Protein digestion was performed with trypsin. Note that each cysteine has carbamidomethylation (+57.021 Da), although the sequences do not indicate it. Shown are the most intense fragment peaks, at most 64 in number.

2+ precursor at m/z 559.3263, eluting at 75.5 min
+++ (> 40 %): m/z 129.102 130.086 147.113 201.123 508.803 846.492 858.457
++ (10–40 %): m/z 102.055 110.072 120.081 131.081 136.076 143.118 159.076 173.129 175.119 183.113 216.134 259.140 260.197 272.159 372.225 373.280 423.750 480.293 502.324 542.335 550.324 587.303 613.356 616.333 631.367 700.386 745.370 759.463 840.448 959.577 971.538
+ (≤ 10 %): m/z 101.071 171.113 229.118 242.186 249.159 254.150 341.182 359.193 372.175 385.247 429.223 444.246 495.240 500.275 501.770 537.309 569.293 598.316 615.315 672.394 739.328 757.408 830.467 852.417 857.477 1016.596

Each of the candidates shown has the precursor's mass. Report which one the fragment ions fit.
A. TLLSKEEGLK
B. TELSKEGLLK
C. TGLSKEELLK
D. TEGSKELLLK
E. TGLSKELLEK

C, which is TGLSKEELLK.

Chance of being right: 0.99
Assignments:
- 147.113: y1
- 260.197: y2
- 373.280: y3
- 502.324: y4
- 631.367: y5
- 759.463: y6
- 846.492: y7
- 423.750: y7++
- 959.577: y8
- 480.293: y8++
- 1016.596: y9
- 508.803: y9++
- 159.076: b2
- 272.159: b3
- 359.193: b4
- 616.333: b6
- 745.370: b7
- 858.457: b8
- 971.538: b9
- 129.102: y1-H2O
- 130.086: y1-NH3
- 242.186: y2-H2O
- 613.356: y5-H2O
- 254.150: b3-H2O
- 341.182: b4-H2O
- 598.316: b6-H2O
- 840.448: b8-H2O
- 131.081: a2
- 830.467: a8
- 550.324: p-H2O++
- 143.118: int(GL-CO)
- 171.113: int(GL)
- 173.129: int(LS-CO)
- 183.113: int(LS-H2O)
- 201.123: int(LS)
- 216.134: int(SK)
- 372.175: int(EEL)
- 500.275: int(KEEL)
- 102.055: immonium E